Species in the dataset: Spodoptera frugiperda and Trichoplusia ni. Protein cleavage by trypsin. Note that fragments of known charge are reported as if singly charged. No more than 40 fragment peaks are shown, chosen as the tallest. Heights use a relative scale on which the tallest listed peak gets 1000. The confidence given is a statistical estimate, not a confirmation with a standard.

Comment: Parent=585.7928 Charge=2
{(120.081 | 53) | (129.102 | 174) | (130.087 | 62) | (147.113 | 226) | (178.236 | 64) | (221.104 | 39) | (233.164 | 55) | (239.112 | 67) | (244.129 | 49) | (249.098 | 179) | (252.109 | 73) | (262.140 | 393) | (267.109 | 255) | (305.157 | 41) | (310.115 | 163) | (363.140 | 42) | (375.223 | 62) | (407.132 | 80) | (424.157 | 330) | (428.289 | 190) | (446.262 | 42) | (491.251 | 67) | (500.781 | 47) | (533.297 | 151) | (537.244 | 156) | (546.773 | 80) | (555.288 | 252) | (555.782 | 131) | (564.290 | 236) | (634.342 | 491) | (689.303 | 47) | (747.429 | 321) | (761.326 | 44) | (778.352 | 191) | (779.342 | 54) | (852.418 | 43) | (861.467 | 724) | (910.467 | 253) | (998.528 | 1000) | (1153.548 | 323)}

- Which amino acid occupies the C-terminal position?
  K = lysine.

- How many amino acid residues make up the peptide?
  It contains 10 residues.

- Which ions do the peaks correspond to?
  147.113 = y1 +K, 262.140 = y2 +D, 375.223 = y3 +L, 446.262 = y4 +A, 533.297 = y5 +S, 634.342 = y6 +T, 747.429 = y7 +I, 861.467 = y8 +N, 998.528 = y9 +H, 310.115 = b2 +[Carbamyl]-EH, 424.157 = b3 +N, 537.244 = b4 +I, 129.102 = y1-H2O, 130.087 = y1-NH3, 244.129 = y2-H2O, 491.251 = y9-NH3++, 407.132 = b3-NH3, 778.352 = b7-H2O, 252.109 = HN internal

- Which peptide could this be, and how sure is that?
  [Carbamyl]-EHNITSALDK
Reliability: 0.90

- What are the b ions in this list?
  b2, b3 and b4.

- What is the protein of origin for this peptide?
  Obg-like ATPase 1 (LOC113504457, A0A7E5WPE2, Trichoplusia ni), residues 283 to 292; the same sequence is also encoded elsewhere (other genes: 1).